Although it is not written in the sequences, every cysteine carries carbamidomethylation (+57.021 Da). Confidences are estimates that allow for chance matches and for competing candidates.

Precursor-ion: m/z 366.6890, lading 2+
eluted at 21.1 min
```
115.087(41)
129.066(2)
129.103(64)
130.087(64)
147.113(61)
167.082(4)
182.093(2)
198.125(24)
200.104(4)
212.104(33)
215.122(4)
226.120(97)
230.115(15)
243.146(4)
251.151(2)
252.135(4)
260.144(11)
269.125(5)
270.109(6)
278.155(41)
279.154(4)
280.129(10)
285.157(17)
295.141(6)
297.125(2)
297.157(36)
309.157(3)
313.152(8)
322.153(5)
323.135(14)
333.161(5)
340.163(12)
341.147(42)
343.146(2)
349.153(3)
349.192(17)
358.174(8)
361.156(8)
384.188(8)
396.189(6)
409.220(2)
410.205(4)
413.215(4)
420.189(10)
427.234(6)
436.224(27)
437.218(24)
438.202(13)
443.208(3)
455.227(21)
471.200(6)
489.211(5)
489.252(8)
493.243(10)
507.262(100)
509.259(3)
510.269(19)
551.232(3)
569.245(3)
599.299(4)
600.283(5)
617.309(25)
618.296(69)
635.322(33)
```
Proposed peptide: PQASAMK (0.99)
Mods: none | Organism: Homo sapiens
Explained peaks: 129.103 is y1-H2O | 130.087 is y1-NH3 | 147.113 is y1 | 198.125 is a2 | 200.104 is int QA | 212.104 is int ASA-H2O | 226.120 is b2 | 230.115 is int ASA | 260.144 is y2-H2O | 278.155 is y2 | 280.129 is b3-NH3 | 297.157 is b3 | 309.157 is y6-H2O²⁺ | 349.192 is y3 | 358.174 is p-NH3²⁺ | 361.156 is int ASAM | 384.188 is b4 | 427.234 is a5 | 436.224 is y4 | 437.218 is b5-H2O | 438.202 is b5-NH3 | 455.227 is b5 | 489.252 is y5-H2O | 507.262 is y5 | 569.245 is b6-NH3 | 617.309 is y6-H2O | 618.296 is y6-NH3 | 635.322 is y6

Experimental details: Material from Homo sapiens was analysed. Fragmentation = HCD.